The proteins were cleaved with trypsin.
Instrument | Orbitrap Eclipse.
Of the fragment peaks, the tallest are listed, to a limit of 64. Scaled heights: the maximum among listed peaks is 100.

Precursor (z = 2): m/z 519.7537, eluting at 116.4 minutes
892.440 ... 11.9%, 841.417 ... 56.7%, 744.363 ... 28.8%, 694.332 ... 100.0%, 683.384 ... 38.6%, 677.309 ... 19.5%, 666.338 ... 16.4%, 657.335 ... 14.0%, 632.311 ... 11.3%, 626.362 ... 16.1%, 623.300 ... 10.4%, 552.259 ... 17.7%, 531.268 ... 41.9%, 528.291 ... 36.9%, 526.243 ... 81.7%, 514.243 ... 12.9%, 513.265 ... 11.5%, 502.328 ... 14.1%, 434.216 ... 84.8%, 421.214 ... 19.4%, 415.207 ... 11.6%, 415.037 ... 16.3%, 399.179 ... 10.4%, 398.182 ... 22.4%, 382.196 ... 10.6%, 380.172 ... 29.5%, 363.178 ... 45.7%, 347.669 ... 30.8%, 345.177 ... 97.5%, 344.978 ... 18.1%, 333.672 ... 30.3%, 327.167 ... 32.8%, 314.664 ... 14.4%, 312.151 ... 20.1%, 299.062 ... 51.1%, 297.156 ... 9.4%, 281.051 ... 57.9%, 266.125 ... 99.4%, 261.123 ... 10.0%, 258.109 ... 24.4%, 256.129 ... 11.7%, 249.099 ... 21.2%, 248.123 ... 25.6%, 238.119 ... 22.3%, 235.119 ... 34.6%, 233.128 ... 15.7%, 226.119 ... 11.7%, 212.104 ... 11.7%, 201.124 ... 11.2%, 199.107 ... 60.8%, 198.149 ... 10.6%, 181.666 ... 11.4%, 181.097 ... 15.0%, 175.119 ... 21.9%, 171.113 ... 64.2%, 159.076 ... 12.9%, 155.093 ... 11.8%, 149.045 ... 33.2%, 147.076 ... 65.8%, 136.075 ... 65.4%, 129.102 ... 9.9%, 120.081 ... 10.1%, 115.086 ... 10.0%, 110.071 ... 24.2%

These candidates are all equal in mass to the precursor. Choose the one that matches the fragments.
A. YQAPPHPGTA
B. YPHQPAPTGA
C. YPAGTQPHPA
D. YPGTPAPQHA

B, peptide YPHQPAPTGA.

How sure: almost certain, 99%
Fragment ions: 147.076 -> y2, 248.123 -> y3, 345.177 -> y4, 513.265 -> y6, 261.123 -> b2, 398.182 -> b3, 526.243 -> b4, 623.300 -> b5, 312.151 -> b5++, 694.332 -> b6, 347.669 -> b6++, 892.440 -> b8, 327.167 -> y4-H2O, 380.172 -> b3-H2O, 677.309 -> b6-NH3, 233.128 -> a2, 666.338 -> a6, 238.119 -> int(PTG-H2O), 256.129 -> int(PTG), 297.156 -> int(QPA), 363.178 -> int(PHQ), 434.216 -> int(HQPA), 531.268 -> int(PHQPA), 110.071 -> imm. H, 136.075 -> imm. Y